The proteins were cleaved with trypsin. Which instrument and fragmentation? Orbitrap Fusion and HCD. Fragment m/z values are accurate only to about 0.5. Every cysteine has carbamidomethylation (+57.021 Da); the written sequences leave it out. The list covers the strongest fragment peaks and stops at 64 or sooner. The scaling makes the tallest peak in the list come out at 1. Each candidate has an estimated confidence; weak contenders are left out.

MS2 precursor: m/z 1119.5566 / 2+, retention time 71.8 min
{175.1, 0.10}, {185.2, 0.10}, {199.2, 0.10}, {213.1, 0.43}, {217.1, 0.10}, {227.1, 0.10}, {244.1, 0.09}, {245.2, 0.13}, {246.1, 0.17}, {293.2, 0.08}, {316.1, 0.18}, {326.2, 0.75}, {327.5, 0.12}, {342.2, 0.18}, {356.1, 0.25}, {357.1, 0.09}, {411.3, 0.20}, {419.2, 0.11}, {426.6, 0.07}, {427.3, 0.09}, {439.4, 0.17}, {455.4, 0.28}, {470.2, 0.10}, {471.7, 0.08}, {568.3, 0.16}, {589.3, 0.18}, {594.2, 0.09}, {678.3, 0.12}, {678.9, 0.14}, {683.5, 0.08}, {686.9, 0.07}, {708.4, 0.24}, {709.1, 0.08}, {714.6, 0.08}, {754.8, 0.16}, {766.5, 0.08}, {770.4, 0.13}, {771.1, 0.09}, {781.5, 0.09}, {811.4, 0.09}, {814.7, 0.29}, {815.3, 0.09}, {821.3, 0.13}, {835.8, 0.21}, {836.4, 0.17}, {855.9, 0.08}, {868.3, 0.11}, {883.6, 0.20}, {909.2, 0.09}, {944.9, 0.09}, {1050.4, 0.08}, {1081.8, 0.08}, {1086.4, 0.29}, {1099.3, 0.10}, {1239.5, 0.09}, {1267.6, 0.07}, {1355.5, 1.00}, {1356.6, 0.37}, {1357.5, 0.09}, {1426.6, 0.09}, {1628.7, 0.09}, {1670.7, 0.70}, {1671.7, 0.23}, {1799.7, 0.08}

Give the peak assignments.
y1+ +R (175.1), y2+ +A (246.1), y6+ (708.4), y7+ +Q (836.4), y9+ +SY (1086.4), y12+ +PGD (1355.5), y12++ (678.3), y13+ +A (1426.6), y15+ +PF (1670.7), y15++ (835.8), y16+ +E (1799.7), b2+ +IV (213.1), b3+ +L (326.2), b4+ +I (439.4), b5+ +E (568.3), b8+ +PFA (883.6), y5-NH3+ (594.2), a2+ (185.2), a4+ (411.3), y12+ isotope (1356.6), y15+ isotope (1671.7)

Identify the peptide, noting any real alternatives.
IVLIEPFAPGDSYQPSYDAR (99%)

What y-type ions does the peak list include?
y1, y2, y6, y7, y9, y12, y13, y15 and y16.

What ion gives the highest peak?
The signal at m/z 1355.5 corresponds to y12+, namely the last 12 residues (PGDSYQPSYDAR), charge 1+.

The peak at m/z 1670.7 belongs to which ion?
Ion y15+ is the peak at m/z 1670.7: the last 15 residues (PFAPGDSYQPSYDAR), charge 1+.